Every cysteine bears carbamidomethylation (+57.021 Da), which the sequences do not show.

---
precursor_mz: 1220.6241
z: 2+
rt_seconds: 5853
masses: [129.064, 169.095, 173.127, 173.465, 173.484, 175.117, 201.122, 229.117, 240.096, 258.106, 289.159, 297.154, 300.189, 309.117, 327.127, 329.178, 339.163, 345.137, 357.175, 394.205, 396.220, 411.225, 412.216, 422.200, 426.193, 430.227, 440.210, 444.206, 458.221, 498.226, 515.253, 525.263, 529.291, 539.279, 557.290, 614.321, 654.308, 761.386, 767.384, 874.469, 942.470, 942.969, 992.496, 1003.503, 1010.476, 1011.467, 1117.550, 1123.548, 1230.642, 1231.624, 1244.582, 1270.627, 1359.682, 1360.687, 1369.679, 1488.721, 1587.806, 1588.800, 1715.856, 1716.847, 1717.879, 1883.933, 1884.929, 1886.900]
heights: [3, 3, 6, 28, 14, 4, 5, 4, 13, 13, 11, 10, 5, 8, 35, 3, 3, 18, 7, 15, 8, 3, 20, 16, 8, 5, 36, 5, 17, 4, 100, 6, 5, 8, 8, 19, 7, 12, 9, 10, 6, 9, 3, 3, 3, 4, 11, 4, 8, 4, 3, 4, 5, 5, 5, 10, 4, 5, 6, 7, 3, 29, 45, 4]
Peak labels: [(175.117, "y1 +R"), (289.159, "y2 +N"), (515.253, "y4 +PE"), (614.321, "y5 +V"), (761.386, "y6 +F"), (874.469, "y7 +L"), (1003.503, "y8 +E"), (1117.550, "y9 +N"), (1230.642, "y10 +I"), (1359.682, "y11 +E"), (1488.721, "y12 +E"), (1587.806, "y13 +V"), (1715.856, "y15 +GA"), (1883.933, "y17 +PA"), (942.470, "y17 2+"), (258.106, "b2 +EQ"), (345.137, "b3 +S"), (458.221, "b4 +I"), (557.290, "b5 +V"), (498.226, "y4-NH3"), (240.096, "b2-H2O"), (327.127, "b3-H2O"), (440.210, "b4-H2O"), (539.279, "b5-H2O"), (430.227, "a4"), (529.291, "a5"), (129.064, "internal AG"), (169.095, "internal PA"), (173.127, "internal SI-CO"), (201.122, "internal SI"), (229.117, "internal VE"), (297.154, "internal PAGA"), (300.189, "internal SIV"), (329.178, "internal QSI"), (339.163, "internal EIN-H2O"), (357.175, "internal EIN"), (396.220, "internal PAGAV"), (525.263, "internal PAGAVE"), (942.969, "y17 2+ iso1"), (1360.687, "y11 iso1"), (1588.800, "y13 iso1"), (1716.847, "y15 iso1"), (1884.929, "y17 iso1")]
ID: EQSIVPAGAVEEINELFVPENR - firm, 99%
Mods: none | Formula: C107H170N28O37 | Theoretical neutral mass: 2439.2282 Da | Precursor neutral mass: 2439.234 Da

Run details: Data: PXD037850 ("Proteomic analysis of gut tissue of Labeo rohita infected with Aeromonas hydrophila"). Biological source: Labeo rohita. Cleaved with trypsin. MS instrument: Orbitrap Fusion | fragmentation: HCD.